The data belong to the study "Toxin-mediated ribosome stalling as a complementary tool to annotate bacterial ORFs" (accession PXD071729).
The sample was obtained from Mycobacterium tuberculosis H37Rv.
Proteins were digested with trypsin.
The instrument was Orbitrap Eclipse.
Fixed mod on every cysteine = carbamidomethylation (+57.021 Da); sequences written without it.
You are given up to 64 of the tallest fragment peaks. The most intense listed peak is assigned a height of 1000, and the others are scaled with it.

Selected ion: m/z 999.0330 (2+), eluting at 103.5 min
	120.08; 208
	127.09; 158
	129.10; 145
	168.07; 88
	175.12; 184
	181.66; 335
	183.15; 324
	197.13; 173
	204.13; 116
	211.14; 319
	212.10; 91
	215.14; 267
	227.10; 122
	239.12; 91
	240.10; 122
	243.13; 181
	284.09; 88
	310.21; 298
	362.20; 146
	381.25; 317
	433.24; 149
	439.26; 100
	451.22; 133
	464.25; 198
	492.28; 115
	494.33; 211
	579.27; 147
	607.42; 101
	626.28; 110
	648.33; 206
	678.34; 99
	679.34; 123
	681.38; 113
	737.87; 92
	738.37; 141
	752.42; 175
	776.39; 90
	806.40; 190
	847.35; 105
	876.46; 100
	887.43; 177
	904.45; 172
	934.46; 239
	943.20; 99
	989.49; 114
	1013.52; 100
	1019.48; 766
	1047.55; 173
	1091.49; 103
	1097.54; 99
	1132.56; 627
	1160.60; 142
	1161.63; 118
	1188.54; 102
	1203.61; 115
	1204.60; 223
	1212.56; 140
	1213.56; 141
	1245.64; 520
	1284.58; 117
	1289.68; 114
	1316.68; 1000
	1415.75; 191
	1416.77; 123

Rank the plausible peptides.
EIEPLVALIDQQSQASAGK - 99%

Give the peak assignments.
- 1316.68: y13
- 1019.48: y10
- 1132.56: y11
- 1245.64: y12
- 183.15: int PL-CO
- 211.14: int PL
- 381.25: int PLVA
- 310.21: int PLV
- 215.14: a2
- 494.33: int PLVAL
- 648.33: y7
- 1415.75: y14
- 243.13: b2
- 752.42: b7
- 904.45: y9
- 433.24: y5
- 362.20: y4
- 129.10: y1-H2O
- 451.22: b4-H2O
- 227.10: int EP
- 204.13: y2
- 681.38: b6
- 607.42: int PLVALI
- 439.26: int EPLV
- 776.39: y8

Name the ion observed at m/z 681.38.
The ion at m/z 681.38 is b6, corresponding to the first 6 residues (EIEPLV), charge 1+.